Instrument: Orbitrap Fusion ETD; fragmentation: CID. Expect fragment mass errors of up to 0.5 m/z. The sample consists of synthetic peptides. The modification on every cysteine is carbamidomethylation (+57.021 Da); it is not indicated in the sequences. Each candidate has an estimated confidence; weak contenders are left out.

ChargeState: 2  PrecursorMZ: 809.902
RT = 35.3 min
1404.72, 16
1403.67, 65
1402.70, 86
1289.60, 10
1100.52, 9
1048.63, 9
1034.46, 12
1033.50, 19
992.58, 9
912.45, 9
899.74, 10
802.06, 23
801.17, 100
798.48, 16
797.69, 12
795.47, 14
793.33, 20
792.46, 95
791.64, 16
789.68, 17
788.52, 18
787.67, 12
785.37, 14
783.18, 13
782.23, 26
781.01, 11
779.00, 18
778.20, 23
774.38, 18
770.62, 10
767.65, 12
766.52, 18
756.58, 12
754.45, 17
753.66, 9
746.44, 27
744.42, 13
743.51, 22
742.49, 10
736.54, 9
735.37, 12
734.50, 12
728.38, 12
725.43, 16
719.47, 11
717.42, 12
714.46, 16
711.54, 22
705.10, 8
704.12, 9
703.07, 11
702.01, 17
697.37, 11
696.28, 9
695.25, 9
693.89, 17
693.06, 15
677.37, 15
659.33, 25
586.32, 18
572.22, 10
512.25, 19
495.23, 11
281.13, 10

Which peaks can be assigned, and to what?
1033.50	y(10)
1404.72	y(13) +KNE
586.32	b(5)
754.45	b(7) +PA
912.45	b(9) +SA
1289.60	b(12) +DDF
1402.70	b(13) +L
801.17	parent-H2O²⁺
1034.46	y(10)+i
1403.67	b(13)+i

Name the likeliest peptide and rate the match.
ITKNEPASADDFLPT (prob. 99%)

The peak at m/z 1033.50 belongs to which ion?
At m/z 1033.50: y(10), corresponding to the last 10 residues (PASADDFLPT), charge 1+.

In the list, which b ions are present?
b5, b7, b9, b12 and b13.

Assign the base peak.
m/z: 801.17 | Ion: parent-H2O²⁺ | Description: the whole peptide after loss of water